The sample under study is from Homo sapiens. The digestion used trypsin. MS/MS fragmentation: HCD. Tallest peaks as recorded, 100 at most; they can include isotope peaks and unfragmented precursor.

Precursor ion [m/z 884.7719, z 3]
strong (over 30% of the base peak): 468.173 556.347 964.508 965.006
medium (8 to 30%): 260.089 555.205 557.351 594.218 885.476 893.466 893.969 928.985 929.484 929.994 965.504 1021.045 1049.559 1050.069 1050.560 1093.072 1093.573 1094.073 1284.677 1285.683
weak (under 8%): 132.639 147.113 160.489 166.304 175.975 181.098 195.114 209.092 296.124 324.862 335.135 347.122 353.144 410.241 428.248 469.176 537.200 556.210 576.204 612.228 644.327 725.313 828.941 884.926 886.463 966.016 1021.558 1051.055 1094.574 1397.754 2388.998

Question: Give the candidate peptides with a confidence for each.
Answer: (-17.03)-QPSGDSGLAAETSAISQDLEGVPPSKK
ID confidence: confident

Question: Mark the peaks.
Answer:
147.11	y1
181.10	a2
195.11	internal-PP
209.09	b2
260.09	internal-SGD
296.12	b3
335.14	b4-H2O
347.12	internal-SGDS
353.14	b4
410.24	internal-PPSK
468.17	b5
469.18	b5 iso1
537.20	b6-H2O
555.21	b6
556.21	b6 iso1
556.35	y5
557.35	y5 iso1
594.22	b7-H2O
612.23	b7
725.31	b8
828.94	y16(2+)
893.47	y17(2+)
893.97	y17(2+) iso1
928.99	y18(2+)
929.48	y18(2+) iso1
929.99	y18(2+) iso2
964.51	y19(2+)
965.01	y19(2+) iso1
965.50	y19(2+) iso2
1021.05	y20(2+)
1049.56	y21(2+)
1050.07	y21(2+) iso1
1093.07	y22(2+)
1093.57	y22(2+) iso1
1094.07	y22(2+) iso2
1094.57	y22(2+) iso3
1284.68	y12
1285.68	y12 iso1
1397.75	y13

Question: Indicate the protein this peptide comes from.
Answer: B-cell CLL/lymphoma 7 protein family member A (BCL7A, Q4VC05), residues 171 to 197.

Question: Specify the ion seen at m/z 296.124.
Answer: At m/z 296.124 the ion is b3, which denotes the first 3 residues (QPS), charge 1+.

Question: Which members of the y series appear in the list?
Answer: y1, y5, y12, y13, y16, y17, y18, y19, y20, y21 and y22.